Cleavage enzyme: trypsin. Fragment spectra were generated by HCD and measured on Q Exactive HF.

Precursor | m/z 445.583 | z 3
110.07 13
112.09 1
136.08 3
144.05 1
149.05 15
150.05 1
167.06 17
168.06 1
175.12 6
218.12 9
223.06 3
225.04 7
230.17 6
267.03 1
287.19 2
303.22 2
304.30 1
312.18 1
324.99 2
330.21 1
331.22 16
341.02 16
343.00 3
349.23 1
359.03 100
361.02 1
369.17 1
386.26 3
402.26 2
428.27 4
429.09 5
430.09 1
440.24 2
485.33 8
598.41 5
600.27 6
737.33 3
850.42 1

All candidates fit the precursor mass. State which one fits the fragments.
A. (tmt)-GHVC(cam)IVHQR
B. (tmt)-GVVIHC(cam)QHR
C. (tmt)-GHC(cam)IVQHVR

Chosen: B ((tmt)-GVVIHC(cam)QHR). The b and y ions that match come to 3 for A, 11 for B and 2 for C.

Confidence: very strong
Assigned peaks:
immonium H	110.07
b3	485.33
y1	175.12
intact tag	230.17
y4	600.27
b4	598.41
y5	737.33
b2	386.26
y3	440.24
b1	287.19
y5(2+)	369.17
y6	850.42
immonium R-NH3	112.09
y2	312.18